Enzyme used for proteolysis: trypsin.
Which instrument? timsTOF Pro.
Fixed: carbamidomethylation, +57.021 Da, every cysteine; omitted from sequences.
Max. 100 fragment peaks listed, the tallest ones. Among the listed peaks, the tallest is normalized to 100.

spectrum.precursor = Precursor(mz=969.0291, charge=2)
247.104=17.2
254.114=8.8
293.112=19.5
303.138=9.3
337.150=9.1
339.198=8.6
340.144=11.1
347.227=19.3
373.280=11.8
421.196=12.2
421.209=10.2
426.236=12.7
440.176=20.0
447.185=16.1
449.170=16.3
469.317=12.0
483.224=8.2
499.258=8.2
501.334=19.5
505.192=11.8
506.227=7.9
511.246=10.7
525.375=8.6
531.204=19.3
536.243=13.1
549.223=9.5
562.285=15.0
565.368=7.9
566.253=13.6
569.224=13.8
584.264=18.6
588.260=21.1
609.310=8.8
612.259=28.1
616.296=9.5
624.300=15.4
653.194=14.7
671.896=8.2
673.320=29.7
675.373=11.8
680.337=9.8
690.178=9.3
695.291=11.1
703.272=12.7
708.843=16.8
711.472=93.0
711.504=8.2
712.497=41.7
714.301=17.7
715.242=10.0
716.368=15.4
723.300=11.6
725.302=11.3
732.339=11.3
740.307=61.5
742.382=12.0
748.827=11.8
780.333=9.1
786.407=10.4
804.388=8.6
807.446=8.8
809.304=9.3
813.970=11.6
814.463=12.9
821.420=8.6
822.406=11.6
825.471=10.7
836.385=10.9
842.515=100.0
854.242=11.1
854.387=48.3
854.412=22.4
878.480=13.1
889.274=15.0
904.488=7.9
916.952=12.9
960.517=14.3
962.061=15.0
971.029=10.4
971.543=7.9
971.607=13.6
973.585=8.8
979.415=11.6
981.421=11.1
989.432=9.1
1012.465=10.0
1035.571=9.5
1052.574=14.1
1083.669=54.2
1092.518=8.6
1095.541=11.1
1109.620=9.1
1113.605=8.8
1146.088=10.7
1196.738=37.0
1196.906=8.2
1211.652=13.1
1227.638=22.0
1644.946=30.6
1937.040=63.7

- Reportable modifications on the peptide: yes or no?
  No, nothing to report.

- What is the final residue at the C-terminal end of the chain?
  It is lysine (K).

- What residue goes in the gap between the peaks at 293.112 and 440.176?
  The interval measures 147.064 and matches phenylalanine (F), residue mass 147.068.

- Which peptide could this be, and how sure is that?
  YEFATEILQMPIQLLK (confident)

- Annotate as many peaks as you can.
  842.515 is y(7)+ | 711.472 is y(6)+ | 1937.040 is prec+ | 1083.669 is y(9)+ | 854.387 is b(7)+ | 1196.738 is y(10)+ | 1644.946 is y(14)+ | 612.259 is b(5)+ | 440.176 is b(3)+ | 293.112 is b(2)+ | 501.334 is y(4)+ | 960.517 is prec-NH3++ | 878.480 is y(15)-H2O++ | 814.463 is y(14)-NH3++ | 373.280 is y(3)+ | 723.300 is b(6)-H2O+ | 813.970 is y(14)-H2O++ | 1095.541 is b(9)+ | 836.385 is b(7)-H2O+ | 565.368 is internal PIQLL

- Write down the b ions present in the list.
  b2, b3, b5, b7 and b9.

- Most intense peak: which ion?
  m/z 842.515 is identified as y(7)+, representing the last 7 residues (MPIQLLK), charge 1+.

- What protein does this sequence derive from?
  Vitellogenin (vtg1, Q92093, Oncorhynchus mykiss), residues 287 to 302 (shared; other genes: 43).

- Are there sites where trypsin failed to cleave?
  Zero.